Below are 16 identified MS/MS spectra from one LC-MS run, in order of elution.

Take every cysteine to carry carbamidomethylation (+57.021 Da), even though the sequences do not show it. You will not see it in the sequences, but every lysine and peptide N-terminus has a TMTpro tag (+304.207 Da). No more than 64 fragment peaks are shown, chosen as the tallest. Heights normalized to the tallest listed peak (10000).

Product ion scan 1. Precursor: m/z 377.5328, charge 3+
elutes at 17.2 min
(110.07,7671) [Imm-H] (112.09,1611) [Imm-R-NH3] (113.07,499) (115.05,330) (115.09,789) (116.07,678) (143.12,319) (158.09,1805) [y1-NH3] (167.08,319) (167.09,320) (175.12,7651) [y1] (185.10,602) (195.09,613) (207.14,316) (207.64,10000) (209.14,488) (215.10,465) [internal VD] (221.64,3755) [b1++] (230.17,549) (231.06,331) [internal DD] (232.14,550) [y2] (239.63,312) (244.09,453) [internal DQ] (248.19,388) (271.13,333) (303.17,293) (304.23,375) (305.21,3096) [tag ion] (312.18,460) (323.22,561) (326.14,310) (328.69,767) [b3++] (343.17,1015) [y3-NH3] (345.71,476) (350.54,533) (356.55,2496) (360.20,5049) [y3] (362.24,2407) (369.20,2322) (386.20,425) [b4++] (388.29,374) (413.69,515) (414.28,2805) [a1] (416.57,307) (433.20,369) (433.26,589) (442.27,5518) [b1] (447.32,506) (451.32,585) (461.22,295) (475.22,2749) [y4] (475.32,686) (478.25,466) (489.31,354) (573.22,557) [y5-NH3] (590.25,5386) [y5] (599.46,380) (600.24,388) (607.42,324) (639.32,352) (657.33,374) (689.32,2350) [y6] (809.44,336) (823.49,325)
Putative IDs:
1. HVDDQGR (confident)
Mass error: -3.1 ppm | Share of listed intensity explained: 61% | Backbone bonds with an ion: 6 of 6 | From protein: Rho GTPase-activating protein 12 (ARHGAP12, Q8IWW6) | Protein positions: 367-373 | Measured neutral mass: 1129.577 Da

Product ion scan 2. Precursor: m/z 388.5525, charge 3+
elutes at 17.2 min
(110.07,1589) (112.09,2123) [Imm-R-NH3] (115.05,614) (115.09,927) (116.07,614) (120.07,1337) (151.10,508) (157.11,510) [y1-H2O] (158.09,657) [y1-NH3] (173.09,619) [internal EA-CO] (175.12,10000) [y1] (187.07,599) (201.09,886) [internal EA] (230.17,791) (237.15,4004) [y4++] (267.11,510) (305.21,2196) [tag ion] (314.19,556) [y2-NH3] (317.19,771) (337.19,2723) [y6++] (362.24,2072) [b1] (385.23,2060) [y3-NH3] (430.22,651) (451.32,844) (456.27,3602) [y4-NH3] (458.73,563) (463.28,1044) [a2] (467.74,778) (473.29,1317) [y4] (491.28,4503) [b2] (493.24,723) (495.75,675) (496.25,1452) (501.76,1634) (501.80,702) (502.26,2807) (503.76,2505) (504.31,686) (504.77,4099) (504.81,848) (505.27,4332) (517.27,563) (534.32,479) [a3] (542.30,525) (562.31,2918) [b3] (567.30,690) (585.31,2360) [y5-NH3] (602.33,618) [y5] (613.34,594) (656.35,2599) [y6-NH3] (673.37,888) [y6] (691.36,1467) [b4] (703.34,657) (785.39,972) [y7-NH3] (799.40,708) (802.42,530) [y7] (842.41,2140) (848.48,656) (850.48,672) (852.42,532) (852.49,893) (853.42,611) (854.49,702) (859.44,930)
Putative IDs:
1. GEAEAARR (confident)
Mass error: -1.9 ppm | Share of listed intensity explained: 55% | Backbone bonds with an ion: 5 of 7 | From protein: Plectin (PLEC, Q15149) | Protein positions: 2218-2225 | Measured neutral mass: 1162.636 Da

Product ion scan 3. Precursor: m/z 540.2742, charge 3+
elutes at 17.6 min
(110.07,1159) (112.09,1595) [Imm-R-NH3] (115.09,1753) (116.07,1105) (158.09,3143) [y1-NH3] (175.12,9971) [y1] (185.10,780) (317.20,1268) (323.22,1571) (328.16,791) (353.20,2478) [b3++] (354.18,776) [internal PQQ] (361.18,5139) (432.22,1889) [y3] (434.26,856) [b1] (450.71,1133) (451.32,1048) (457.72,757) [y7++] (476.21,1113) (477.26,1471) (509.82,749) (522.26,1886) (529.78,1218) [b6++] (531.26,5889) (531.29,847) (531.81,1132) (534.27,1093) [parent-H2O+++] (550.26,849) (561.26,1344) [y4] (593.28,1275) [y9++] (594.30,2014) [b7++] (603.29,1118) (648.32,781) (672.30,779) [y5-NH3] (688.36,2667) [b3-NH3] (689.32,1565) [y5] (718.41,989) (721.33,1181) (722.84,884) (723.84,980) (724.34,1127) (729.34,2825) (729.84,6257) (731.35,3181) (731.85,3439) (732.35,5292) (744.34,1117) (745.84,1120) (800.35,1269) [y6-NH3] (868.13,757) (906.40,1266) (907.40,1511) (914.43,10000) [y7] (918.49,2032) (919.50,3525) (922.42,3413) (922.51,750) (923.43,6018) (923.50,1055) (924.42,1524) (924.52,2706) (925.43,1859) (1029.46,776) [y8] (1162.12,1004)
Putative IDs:
1. ERDPQQEQER (confident)
Mass error: -1.5 ppm | Share of listed intensity explained: 34% | Backbone bonds with an ion: 7 of 9 | From protein: Tether containing UBX domain for GLUT4 (ASPSCR1, Q9BZE9) | Protein positions: 300-309 | Measured neutral mass: 1617.801 Da

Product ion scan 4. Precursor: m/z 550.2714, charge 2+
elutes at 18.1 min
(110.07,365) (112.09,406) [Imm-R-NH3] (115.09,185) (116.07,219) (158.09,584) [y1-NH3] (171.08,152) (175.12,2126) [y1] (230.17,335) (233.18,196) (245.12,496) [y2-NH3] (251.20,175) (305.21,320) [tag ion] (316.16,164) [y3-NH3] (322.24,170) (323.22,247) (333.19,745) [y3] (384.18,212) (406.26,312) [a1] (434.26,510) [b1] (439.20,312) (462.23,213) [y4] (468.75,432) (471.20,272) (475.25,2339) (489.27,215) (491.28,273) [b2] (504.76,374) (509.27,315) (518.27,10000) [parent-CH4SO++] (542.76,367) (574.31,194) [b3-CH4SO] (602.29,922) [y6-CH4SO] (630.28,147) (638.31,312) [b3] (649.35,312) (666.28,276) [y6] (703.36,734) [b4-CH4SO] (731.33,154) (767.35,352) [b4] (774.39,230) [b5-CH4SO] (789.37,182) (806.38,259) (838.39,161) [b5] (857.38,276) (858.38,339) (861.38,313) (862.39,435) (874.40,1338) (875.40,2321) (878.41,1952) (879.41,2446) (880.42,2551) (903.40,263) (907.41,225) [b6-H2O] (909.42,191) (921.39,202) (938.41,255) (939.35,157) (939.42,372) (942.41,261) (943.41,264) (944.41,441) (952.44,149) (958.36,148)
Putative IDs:
1. EGM[Oxidation]EASR (confident)
Mass error: -1.6 ppm | Share of listed intensity explained: 46% | Backbone bonds with an ion: 6 of 6 | From protein: DDB1- and CUL4-associated factor 11 (DCAF11, Q8TEB1) | Protein positions: 391-397 | Measured neutral mass: 1098.528 Da

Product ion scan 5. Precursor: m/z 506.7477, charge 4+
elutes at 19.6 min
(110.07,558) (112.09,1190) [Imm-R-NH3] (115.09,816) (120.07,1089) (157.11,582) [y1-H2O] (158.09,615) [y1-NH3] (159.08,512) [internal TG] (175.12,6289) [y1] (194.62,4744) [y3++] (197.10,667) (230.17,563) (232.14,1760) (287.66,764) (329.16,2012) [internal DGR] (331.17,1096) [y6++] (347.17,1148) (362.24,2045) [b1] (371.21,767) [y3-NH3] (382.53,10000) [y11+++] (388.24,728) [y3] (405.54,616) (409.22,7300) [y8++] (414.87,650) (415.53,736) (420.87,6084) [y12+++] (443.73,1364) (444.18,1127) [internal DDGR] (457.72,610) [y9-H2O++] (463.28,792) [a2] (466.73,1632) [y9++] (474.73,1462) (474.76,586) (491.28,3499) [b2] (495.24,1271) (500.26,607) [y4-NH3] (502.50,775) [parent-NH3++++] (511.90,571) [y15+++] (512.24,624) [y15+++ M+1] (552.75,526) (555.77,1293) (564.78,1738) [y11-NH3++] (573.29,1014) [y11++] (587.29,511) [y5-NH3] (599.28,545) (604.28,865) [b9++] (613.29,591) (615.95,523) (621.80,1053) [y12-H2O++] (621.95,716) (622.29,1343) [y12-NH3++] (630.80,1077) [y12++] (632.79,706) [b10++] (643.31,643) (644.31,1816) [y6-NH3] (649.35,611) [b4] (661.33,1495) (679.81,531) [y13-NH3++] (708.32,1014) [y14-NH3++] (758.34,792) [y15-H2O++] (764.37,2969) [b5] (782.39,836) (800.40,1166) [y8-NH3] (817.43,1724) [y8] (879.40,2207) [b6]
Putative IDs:
1. GETGDDGRDGVGSEGRR (confident)
Mass error: -1.1 ppm | Share of listed intensity explained: 78% | Backbone bonds with an ion: 11 of 16 | From protein: Collagen alpha-3(VI) chain (COL6A3, P12111) | Protein positions: 2291-2307 | Measured neutral mass: 2022.962 Da

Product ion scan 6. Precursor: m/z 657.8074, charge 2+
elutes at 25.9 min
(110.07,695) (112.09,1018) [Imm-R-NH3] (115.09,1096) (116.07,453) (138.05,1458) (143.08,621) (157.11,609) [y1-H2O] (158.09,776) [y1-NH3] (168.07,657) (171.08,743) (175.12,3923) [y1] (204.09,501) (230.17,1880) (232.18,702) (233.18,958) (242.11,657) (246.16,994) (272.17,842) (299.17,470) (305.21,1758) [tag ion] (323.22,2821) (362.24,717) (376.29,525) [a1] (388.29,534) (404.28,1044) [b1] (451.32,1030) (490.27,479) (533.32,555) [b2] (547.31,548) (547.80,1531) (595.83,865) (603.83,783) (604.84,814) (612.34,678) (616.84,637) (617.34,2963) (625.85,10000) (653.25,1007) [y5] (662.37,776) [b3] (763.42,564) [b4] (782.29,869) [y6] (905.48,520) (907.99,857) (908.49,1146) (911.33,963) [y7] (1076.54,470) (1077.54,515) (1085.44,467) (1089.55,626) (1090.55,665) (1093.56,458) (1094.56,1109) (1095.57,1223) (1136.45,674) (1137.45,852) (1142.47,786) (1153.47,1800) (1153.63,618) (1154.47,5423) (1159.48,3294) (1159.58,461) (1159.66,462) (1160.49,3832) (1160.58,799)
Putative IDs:
1. VEETCGCR (fairly confident)
Mass error: -2.0 ppm | Share of listed intensity explained: 18% | Backbone bonds with an ion: 5 of 7 | From protein: von Willebrand factor (VWF, P04275) | Protein positions: 1936-1943 | Measured neutral mass: 1313.600 Da

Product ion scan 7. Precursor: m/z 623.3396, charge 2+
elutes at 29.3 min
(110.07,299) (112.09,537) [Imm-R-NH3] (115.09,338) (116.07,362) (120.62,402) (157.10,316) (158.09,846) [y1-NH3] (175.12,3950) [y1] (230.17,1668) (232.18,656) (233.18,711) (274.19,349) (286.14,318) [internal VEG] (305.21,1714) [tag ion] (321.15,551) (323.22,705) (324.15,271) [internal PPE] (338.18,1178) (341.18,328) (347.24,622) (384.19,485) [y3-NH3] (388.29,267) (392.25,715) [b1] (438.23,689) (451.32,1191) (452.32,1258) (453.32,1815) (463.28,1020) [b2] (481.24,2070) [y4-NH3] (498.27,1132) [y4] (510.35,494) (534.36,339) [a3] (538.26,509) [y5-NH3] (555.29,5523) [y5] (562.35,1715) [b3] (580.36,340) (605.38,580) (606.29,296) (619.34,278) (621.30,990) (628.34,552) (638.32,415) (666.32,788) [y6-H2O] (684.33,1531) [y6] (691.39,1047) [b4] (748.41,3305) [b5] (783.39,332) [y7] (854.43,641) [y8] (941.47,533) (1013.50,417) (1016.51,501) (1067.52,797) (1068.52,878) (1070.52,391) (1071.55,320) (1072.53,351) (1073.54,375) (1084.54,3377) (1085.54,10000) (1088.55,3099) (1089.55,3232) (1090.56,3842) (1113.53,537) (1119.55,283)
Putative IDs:
1. SAVEGPPER (confident)
Mass error: -3.1 ppm | Share of listed intensity explained: 38% | Backbone bonds with an ion: 6 of 8 | From protein: Immunoglobulin alpha-2 heavy chain (P0DOX2) | Protein positions: 271-279 | Measured neutral mass: 1244.665 Da

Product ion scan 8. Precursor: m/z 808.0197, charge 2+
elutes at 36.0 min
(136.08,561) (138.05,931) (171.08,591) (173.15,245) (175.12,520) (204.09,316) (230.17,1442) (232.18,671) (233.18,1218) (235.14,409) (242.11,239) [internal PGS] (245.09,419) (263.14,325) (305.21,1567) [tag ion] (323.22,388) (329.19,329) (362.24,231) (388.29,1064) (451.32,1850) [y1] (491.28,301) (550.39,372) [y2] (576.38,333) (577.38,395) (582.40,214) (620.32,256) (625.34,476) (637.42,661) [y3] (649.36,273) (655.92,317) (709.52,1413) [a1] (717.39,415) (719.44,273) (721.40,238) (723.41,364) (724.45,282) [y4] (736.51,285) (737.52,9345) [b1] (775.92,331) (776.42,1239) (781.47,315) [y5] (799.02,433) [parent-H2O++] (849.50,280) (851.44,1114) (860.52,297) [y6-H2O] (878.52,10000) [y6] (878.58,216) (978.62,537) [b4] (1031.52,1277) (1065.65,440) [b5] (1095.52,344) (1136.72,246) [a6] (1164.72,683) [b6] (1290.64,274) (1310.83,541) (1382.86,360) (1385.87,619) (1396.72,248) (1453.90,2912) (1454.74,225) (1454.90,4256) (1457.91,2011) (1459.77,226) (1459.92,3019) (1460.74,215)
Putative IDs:
1. KPGSSVK (confident)
Mass error: -2.3 ppm | Share of listed intensity explained: 46% | Backbone bonds with an ion: 6 of 6 | Measured neutral mass: 1614.025 Da

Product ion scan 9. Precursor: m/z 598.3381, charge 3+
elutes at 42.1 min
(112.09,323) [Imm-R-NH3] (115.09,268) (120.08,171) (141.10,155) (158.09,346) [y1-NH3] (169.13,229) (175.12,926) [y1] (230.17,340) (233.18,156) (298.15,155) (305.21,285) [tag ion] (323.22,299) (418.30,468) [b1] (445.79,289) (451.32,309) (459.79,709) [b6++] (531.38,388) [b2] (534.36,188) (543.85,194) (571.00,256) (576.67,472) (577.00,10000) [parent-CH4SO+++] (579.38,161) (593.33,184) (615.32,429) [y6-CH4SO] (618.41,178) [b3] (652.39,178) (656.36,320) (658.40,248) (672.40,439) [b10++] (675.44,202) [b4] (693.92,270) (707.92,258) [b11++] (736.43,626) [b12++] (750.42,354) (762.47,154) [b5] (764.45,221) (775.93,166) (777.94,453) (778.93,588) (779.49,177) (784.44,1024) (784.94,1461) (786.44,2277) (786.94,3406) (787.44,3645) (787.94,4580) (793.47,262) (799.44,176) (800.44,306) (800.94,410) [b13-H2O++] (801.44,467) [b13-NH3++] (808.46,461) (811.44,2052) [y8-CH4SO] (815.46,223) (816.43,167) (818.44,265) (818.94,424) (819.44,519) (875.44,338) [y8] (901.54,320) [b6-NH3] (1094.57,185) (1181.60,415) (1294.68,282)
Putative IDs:
1. LLSGSRPVTQAGM[Oxidation]R (fairly confident)
Mass error: -1.4 ppm | Share of listed intensity explained: 42% | Backbone bonds with an ion: 10 of 13 | From protein: Isoform 1 of Complement decay-accelerating factor (CD55, P08174-2) | Protein positions: 358-371 | Measured neutral mass: 1791.992 Da

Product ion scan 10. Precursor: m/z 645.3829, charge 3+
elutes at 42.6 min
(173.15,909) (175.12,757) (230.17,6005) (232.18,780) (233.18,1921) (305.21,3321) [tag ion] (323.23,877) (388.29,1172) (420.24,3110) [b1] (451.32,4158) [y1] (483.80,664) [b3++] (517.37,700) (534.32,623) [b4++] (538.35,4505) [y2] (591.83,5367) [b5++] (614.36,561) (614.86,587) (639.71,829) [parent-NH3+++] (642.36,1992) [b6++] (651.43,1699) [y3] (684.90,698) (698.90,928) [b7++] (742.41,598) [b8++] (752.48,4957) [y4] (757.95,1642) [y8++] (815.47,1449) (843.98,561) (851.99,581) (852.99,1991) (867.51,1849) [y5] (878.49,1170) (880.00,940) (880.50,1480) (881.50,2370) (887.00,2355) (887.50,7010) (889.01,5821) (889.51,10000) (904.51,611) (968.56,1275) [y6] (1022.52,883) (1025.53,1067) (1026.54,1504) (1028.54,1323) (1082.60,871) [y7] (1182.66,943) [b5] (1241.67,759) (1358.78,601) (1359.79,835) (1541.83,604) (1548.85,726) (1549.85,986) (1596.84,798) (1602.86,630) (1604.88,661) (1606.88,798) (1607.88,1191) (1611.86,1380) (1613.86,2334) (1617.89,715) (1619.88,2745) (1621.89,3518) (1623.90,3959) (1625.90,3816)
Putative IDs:
1. DKNTDTLSK (confident)
Mass error: -1.7 ppm | Share of listed intensity explained: 32% | Backbone bonds with an ion: 8 of 8 | From protein: Filaggrin (FLG, P20930) | Protein positions: 22-30 | Measured neutral mass: 1933.127 Da

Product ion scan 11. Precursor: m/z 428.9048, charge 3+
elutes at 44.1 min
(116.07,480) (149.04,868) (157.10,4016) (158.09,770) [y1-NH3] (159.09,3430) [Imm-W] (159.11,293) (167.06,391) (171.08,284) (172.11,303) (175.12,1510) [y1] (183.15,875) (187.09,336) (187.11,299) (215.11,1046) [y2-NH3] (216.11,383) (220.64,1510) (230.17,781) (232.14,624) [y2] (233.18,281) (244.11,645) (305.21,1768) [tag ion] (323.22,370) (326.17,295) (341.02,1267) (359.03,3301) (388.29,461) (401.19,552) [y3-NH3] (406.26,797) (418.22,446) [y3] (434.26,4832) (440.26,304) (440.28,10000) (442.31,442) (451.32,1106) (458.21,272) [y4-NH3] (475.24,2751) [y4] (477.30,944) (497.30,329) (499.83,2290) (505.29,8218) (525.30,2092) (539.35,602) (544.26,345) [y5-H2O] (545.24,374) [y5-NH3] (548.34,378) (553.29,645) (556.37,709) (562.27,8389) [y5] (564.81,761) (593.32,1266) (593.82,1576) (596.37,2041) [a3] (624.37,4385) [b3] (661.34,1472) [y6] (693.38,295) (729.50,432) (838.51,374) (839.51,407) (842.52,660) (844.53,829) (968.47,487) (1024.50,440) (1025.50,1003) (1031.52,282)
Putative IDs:
1. VGYVSGWGR (confident)
Mass error: -1.7 ppm | Share of listed intensity explained: 33% | Backbone bonds with an ion: 6 of 8 | From protein: Haptoglobin (HP, P00738) | Protein positions: 278-286 | Measured neutral mass: 1283.693 Da

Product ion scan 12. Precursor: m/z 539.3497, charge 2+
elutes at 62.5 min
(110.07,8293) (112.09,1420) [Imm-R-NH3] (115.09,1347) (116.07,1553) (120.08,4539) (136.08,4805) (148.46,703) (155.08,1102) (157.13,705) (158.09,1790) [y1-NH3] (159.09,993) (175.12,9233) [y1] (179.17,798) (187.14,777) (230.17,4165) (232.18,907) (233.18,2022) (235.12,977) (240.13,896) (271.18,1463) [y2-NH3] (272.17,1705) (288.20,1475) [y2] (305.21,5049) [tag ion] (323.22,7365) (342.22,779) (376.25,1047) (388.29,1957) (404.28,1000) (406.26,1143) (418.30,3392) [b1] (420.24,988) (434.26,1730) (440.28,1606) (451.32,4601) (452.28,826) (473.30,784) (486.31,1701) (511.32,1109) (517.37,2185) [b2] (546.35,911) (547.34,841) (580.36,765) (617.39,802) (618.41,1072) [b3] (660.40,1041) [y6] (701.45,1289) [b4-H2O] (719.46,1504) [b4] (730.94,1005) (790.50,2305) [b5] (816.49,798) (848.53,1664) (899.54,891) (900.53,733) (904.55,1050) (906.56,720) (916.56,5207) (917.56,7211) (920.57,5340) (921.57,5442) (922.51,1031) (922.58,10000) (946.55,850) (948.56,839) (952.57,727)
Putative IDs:
1. LVTTALR (confident)
Mass error: -2.8 ppm | Share of listed intensity explained: 23% | Backbone bonds with an ion: 6 of 6 | From protein: Cell cycle progression protein 1 (CCPG1, Q9ULG6) | Protein positions: 391-397 | Measured neutral mass: 1076.685 Da

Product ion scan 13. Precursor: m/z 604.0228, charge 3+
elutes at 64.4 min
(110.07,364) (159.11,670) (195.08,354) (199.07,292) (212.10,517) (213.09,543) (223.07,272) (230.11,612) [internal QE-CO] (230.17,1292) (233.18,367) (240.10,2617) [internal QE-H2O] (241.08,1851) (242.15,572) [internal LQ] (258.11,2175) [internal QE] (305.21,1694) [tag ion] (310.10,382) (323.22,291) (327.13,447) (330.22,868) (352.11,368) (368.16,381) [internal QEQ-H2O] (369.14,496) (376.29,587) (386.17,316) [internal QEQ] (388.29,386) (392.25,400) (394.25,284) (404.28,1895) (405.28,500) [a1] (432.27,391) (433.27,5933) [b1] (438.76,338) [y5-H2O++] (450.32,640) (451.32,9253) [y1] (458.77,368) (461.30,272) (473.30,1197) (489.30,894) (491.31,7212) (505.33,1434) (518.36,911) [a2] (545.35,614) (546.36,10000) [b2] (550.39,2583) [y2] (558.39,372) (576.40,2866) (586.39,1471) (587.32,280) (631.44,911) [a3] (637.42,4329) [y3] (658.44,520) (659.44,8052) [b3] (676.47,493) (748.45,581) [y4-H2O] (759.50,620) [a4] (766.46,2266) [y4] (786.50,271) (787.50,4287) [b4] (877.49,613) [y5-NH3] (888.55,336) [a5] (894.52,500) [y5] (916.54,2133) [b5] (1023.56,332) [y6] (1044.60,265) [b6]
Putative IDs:
1. QLLQEQESVK (confident)
Mass error: -1.5 ppm | Share of listed intensity explained: 66% | Backbone bonds with an ion: 9 of 9 | From protein: Desmoplakin (DSP, P15924) | Protein positions: 1667-1676 | Measured neutral mass: 1809.047 Da

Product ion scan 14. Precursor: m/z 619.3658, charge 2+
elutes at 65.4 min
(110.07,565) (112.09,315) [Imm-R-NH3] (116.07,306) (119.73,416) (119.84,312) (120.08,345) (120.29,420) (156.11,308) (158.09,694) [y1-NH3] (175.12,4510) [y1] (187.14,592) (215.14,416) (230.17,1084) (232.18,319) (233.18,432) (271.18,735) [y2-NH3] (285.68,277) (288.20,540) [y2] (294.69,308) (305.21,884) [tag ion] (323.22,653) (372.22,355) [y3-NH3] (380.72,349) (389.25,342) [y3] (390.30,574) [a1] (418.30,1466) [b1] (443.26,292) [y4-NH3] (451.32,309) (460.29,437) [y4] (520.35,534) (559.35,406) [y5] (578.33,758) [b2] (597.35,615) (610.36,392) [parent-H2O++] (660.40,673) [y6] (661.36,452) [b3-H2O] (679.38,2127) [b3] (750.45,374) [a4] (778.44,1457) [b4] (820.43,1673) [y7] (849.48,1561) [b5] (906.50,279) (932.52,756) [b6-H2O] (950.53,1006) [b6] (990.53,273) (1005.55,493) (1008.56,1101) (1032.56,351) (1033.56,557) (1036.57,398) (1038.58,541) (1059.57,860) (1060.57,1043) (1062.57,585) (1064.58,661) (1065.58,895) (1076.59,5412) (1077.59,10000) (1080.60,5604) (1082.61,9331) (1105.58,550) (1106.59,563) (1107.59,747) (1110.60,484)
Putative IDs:
1. LCTVATLR (confident)
Mass error: -1.2 ppm | Share of listed intensity explained: 32% | Backbone bonds with an ion: 7 of 7 | From protein: Albumin (ALB, P02768) | Protein positions: 98-105 | Measured neutral mass: 1236.717 Da

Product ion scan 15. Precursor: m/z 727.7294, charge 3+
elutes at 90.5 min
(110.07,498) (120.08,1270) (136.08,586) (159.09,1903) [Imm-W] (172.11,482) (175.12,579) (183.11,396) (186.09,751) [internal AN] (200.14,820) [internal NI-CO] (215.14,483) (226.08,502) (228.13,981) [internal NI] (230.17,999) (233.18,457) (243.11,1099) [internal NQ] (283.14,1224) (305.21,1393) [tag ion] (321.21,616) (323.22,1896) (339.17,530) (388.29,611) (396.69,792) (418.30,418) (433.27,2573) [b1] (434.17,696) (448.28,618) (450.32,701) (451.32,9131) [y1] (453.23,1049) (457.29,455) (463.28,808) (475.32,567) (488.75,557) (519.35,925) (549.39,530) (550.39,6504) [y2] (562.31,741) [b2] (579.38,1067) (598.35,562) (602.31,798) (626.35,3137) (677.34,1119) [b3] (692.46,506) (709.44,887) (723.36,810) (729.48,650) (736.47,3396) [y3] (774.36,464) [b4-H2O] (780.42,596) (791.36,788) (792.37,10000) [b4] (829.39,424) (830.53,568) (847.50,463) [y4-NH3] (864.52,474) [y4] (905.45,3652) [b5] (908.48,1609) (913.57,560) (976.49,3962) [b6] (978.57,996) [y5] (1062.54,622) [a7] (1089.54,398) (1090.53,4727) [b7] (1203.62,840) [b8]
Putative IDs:
1. QEDDLANINQWVK (confident)
Mass error: -2.7 ppm | Share of listed intensity explained: 63% | Backbone bonds with an ion: 12 of 12 | From protein: Alpha-2-antiplasmin (SERPINF2, P08697) | Protein positions: 197-209 | Measured neutral mass: 2180.166 Da

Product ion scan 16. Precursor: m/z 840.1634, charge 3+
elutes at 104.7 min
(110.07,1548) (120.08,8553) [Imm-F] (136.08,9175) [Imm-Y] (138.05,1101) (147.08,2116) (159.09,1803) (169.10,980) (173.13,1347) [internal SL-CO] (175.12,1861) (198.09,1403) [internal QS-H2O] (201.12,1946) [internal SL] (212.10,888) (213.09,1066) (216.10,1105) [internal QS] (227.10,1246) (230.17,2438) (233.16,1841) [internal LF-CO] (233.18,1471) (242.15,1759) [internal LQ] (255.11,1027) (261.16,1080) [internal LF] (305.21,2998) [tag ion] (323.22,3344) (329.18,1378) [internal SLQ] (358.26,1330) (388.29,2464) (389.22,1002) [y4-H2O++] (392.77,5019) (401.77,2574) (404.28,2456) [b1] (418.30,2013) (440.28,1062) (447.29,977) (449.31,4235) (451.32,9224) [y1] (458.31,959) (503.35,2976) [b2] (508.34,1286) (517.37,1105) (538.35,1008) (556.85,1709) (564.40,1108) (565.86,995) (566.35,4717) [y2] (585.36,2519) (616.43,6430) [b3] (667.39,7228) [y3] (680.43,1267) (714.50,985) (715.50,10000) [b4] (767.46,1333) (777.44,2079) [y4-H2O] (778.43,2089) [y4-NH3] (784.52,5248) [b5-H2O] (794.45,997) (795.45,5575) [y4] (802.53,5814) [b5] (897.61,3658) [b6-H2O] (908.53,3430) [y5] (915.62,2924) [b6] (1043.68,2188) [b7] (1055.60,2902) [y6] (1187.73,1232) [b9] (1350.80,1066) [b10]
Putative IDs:
1. VVLVSLQSGYLFIQTDK (confident)
Mass error: -0.8 ppm | Share of listed intensity explained: 67% | Backbone bonds with an ion: 15 of 16 | From protein: Complement C3 (C3, P01024) | Protein positions: 120-136 | Measured neutral mass: 2517.468 Da

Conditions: Species of origin: Homo sapiens. enzyme=trypsin. The spectra come from Orbitrap Exploris 480, and fragmentation was by HCD.